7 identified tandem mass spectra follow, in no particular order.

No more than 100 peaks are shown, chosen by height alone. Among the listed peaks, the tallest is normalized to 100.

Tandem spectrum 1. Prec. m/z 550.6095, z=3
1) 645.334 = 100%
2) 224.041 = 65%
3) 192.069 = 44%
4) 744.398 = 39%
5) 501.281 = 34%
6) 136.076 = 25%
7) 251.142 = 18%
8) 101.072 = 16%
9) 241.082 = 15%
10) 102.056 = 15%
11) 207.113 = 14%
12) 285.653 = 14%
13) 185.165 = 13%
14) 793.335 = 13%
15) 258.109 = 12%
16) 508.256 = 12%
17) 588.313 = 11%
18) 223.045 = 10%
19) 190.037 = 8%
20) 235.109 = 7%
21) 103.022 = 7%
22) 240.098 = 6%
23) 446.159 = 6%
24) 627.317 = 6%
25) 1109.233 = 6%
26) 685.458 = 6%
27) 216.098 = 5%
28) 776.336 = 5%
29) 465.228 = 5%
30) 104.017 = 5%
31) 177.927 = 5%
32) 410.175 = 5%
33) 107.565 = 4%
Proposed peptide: YASQDDIIVGSPTAGR - highly likely
Ion assignments: 101.072 = immonium Q, 136.076 = immonium Y, 207.113 = a2, 216.098 = int. SQ, 235.109 = b2, 251.142 = y5++, 285.653 = y6-H2O++, 501.281 = y5, 588.313 = y6, 627.317 = y7-H2O, 645.334 = y7, 744.398 = y8, 793.335 = b7

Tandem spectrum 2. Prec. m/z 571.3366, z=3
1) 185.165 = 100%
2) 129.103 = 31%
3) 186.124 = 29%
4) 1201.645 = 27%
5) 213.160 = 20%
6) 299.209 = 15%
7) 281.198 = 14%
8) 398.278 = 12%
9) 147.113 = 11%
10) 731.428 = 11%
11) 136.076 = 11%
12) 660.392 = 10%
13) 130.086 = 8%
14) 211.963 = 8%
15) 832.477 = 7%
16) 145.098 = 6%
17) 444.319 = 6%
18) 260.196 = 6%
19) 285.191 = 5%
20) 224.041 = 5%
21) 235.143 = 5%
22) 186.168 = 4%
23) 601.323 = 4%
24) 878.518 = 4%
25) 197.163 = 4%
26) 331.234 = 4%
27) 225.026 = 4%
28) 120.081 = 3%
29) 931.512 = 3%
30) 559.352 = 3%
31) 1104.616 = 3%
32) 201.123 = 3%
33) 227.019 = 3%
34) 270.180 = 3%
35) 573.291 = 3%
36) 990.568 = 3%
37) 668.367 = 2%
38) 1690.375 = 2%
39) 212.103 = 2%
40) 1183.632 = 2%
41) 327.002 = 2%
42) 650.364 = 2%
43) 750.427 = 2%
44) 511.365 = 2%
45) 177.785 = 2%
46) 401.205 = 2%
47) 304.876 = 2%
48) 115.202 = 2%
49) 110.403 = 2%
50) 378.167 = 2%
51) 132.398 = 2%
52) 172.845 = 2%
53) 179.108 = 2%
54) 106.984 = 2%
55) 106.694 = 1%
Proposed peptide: LVGKLPNGTTATDLALK - almost certain
Ion assignments: 129.103 = y1-H2O, 130.086 = y1-NH3, 147.113 = y1, 185.165 = a2, 186.124 = int. GK, 186.168 = a2 iso1, 212.103 = int. PN, 213.160 = b2, 260.196 = y2, 270.180 = b3, 285.191 = int. VGK, 299.209 = int. GKL, 331.234 = y3, 398.278 = b4, 401.205 = int. ATDL, 444.319 = y4, 511.365 = b5, 559.352 = y5, 601.323 = y12++, 660.392 = y6, 731.428 = y7, 750.427 = y15++, 832.477 = y8, 1183.632 = y12-H2O, 1201.645 = y12

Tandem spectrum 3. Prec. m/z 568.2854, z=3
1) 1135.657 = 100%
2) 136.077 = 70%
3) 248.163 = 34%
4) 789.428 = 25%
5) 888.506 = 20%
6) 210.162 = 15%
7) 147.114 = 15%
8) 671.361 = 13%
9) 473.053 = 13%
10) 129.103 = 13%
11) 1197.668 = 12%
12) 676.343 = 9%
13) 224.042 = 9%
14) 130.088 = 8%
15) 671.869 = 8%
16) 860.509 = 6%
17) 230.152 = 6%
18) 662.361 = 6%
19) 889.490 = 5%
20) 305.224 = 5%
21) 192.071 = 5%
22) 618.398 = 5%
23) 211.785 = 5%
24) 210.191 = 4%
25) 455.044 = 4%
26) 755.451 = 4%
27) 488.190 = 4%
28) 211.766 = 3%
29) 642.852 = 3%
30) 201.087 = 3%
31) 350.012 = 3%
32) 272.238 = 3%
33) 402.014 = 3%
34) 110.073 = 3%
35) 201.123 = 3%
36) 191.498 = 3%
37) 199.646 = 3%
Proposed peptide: (pyro)-QSYGSAEEIHTITRK - highly likely
Ion assignments: 110.073 = immonium H, 129.103 = y1-H2O, 130.088 = y1-NH3, 136.077 = immonium Y, 147.114 = y1, 618.398 = y5, 642.852 = y11++, 662.361 = y12-H2O++, 671.361 = y12++, 755.451 = y6, 1197.668 = y10

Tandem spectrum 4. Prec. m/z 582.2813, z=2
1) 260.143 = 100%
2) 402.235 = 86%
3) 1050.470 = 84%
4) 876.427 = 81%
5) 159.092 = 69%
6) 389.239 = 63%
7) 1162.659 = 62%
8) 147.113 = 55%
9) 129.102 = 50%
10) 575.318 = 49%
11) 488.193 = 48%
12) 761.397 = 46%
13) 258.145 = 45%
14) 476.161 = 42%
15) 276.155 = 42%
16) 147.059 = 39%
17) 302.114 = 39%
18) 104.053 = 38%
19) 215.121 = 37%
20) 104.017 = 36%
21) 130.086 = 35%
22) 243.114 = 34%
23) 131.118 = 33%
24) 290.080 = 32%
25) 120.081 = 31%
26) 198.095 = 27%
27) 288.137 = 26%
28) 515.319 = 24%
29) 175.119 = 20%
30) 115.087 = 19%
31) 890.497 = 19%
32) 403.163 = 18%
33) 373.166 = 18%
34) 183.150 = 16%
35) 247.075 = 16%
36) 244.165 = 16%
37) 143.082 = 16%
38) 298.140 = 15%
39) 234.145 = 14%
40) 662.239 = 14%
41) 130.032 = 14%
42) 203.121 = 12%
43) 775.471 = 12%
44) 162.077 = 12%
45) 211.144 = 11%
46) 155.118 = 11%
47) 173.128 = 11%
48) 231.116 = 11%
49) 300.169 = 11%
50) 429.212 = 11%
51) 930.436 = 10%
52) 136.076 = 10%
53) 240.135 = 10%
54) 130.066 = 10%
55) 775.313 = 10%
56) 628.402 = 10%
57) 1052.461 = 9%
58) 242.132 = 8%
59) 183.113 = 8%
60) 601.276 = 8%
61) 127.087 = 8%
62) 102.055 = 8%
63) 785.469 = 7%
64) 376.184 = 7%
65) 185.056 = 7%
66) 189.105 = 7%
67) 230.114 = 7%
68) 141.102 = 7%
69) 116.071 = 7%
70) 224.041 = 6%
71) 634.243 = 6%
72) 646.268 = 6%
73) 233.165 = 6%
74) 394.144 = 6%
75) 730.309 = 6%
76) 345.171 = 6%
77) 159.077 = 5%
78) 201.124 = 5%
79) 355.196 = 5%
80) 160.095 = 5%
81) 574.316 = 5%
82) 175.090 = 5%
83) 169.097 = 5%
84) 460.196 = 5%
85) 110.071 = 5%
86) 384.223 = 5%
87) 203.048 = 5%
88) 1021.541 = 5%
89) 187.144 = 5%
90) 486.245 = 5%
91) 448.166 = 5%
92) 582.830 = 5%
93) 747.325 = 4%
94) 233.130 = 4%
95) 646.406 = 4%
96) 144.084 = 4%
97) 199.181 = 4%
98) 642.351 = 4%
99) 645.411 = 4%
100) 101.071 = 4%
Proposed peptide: LC[+71.0371]DWWLEK - highly likely
Ion assignments: 102.055 = immonium E, 129.102 = y1-H2O, 130.086 = y1-NH3, 147.113 = y1, 159.092 = immonium W, 160.095 = immonium W iso1, 258.145 = y2-H2O, 260.143 = a2, 276.155 = y2, 288.137 = b2, 389.239 = y3, 403.163 = b3, 429.212 = int. WLE, 476.161 = int. C[+71.0371]DW, 488.193 = int. DWW, 575.318 = y4, 601.276 = int. DWWL, 662.239 = int. C[+71.0371]DWW, 761.397 = y5, 876.427 = y6, 1050.470 = y7

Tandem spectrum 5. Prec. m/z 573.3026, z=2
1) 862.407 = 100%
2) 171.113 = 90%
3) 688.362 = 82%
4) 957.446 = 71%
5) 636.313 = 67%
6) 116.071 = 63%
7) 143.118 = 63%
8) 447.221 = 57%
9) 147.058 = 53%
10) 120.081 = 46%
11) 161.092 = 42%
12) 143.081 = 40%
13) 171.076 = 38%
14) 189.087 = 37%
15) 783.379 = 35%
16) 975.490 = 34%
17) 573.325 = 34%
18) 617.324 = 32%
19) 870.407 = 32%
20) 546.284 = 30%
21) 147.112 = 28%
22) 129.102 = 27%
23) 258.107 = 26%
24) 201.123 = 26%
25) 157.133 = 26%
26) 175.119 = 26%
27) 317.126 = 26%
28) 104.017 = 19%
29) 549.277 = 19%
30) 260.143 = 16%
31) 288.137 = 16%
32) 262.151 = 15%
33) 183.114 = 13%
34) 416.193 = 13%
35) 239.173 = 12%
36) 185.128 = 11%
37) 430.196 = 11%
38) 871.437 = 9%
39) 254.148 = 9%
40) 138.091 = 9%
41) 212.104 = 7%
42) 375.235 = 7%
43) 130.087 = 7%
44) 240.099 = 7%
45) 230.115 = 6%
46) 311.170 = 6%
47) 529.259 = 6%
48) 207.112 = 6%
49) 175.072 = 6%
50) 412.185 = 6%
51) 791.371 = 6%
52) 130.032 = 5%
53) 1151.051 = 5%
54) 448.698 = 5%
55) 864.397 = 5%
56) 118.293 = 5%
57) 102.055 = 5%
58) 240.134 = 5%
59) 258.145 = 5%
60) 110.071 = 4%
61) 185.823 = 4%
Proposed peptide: VAIC[+71.0371]AAVGNEK - highly likely
Ion assignments: 102.055 = immonium E, 129.102 = y1-H2O, 130.087 = y1-NH3, 143.118 = a2, 147.112 = y1, 171.113 = b2, 258.145 = y2-H2O, 317.126 = int. C[+71.0371]AA, 416.193 = int. C[+71.0371]AAV, 430.196 = y4-NH3, 447.221 = y4, 529.259 = y5-NH3, 546.284 = y5, 617.324 = y6, 688.362 = y7, 862.407 = y8, 975.490 = y9

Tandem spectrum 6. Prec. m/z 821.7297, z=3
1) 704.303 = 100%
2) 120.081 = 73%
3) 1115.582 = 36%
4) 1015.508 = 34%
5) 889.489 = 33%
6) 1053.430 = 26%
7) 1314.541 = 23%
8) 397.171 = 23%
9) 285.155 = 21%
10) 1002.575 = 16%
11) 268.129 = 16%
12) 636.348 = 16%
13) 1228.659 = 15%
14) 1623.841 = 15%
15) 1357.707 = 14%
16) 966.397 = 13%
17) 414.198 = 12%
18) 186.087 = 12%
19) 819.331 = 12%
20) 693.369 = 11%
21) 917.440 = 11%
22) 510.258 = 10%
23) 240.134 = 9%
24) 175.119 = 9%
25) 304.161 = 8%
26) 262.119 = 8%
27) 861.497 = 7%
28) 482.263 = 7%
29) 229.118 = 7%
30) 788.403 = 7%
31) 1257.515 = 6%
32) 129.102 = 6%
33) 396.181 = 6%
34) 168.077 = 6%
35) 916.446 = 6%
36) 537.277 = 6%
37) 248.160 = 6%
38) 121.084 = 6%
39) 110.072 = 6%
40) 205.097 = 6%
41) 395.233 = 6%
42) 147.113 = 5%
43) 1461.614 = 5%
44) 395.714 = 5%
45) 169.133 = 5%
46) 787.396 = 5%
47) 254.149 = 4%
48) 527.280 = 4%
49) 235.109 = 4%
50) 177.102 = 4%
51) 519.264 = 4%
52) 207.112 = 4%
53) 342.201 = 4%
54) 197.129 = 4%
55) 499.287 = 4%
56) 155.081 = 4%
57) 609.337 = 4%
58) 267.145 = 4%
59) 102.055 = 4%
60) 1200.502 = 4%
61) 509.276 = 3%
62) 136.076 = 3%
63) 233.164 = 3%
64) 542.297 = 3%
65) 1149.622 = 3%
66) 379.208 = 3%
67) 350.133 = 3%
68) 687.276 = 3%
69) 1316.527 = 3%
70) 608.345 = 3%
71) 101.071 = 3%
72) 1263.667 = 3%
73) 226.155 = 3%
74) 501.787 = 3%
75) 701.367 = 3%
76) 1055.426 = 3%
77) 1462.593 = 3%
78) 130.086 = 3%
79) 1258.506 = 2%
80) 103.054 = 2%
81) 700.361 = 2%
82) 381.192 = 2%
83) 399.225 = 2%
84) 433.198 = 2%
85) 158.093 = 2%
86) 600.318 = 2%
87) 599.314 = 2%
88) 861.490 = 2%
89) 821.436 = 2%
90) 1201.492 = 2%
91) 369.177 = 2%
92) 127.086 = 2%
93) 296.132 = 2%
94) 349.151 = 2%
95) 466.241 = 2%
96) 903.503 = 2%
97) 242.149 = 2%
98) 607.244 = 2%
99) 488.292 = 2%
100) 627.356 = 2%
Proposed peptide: LQHSAVGPVLFGGFSFDPC[+71.0371]EER - highly likely
Ion assignments: 101.071 = immonium Q, 102.055 = immonium E, 110.072 = immonium H, 120.081 = immonium F, 121.084 = immonium F iso1, 127.086 = int. GP-CO, 155.081 = int. GP, 158.093 = y1-NH3, 169.133 = int. PV-CO, 175.119 = y1, 177.102 = int. FG-CO, 197.129 = int. PV, 205.097 = int. FG, 207.112 = int. FS-CO, 235.109 = int. FS, 242.149 = b2, 254.149 = int. VGP, 262.119 = int. FGG, 304.161 = y2, 349.151 = int. GGFS, 350.133 = int. SFD, 379.208 = b3, 395.714 = b8++, 433.198 = y3, 466.241 = b4, 501.787 = b10++, 519.264 = b5-H2O, 537.277 = b5, 607.244 = y4, 636.348 = b6, 687.276 = y5-NH3, 693.369 = b7, 704.303 = y5, 819.331 = y6, 861.497 = a9, 889.489 = b9, 966.397 = y7, 1002.575 = b10, 1053.430 = y8, 1200.502 = y9, 1257.515 = y10, 1263.667 = b13, 1314.541 = y11, 1461.614 = y12

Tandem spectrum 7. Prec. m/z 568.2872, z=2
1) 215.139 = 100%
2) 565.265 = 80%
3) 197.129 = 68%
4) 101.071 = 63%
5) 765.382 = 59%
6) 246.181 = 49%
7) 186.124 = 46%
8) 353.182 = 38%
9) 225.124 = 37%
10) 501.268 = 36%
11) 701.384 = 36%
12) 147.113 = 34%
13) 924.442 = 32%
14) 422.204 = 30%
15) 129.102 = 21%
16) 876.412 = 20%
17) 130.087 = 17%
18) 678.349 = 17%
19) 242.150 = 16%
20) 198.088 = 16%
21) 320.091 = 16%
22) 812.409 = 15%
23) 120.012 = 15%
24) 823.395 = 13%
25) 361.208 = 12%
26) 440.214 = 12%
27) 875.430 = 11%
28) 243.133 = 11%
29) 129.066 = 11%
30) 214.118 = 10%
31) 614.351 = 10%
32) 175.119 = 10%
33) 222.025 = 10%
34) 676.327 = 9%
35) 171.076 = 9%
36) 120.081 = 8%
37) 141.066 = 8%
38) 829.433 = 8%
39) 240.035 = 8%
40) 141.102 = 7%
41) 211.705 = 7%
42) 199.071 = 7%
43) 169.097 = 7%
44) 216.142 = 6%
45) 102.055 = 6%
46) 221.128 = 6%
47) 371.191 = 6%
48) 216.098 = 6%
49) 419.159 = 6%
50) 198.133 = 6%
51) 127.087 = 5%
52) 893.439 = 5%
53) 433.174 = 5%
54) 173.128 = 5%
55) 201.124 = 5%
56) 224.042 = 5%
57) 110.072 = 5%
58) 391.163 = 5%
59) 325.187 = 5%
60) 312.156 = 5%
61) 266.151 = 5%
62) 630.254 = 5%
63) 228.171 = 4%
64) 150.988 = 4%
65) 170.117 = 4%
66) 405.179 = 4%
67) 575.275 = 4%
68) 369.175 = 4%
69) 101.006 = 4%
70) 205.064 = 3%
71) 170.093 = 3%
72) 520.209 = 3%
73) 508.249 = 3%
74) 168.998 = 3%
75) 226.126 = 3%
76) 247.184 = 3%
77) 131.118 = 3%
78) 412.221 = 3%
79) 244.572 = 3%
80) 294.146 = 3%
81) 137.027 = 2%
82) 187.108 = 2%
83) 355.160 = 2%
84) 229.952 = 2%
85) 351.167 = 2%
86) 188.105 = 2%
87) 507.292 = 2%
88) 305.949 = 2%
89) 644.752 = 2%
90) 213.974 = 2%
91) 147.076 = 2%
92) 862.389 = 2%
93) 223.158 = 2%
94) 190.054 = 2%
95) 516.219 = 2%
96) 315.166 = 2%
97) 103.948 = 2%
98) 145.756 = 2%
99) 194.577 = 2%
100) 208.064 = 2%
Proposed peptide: ELQSLGM(ox)DVK - almost certain
Ion assignments: 101.071 = immonium Q, 102.055 = a1, 129.102 = y1-H2O, 130.087 = y1-NH3, 147.113 = y1, 173.128 = int. SL-CO, 188.105 = int. QS-CO, 198.088 = int. QS-H2O, 201.124 = int. SL, 205.064 = int. GM(ox), 215.139 = a2, 216.098 = int. QS, 216.142 = a2 iso1, 225.124 = b2-H2O, 226.126 = b2-H2O iso1, 228.171 = y2-H2O, 242.150 = int. LQ, 243.133 = b2, 246.181 = y2, 247.184 = y2 iso1, 320.091 = int. GM(ox)D, 353.182 = b3-H2O, 361.208 = y3, 371.191 = b3, 405.179 = int. SLGM(ox), 419.159 = int. GM(ox)DV, 433.174 = int. LGM(ox)D, 440.214 = b4-H2O, 501.268 = y5-CH4SO, 508.249 = y4, 565.265 = y5, 614.351 = y6-CH4SO, 678.349 = y6, 701.384 = y7-CH4SO, 765.382 = y7, 875.430 = y8-H2O, 876.412 = y8-NH3, 893.439 = y8

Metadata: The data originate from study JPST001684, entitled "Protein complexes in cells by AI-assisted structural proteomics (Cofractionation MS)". In terms of species, the sample is from Bacillus subtilis subsp. subtilis str. 168. Proteins were proteolysed with trypsin. Spectra were acquired on Q Exactive.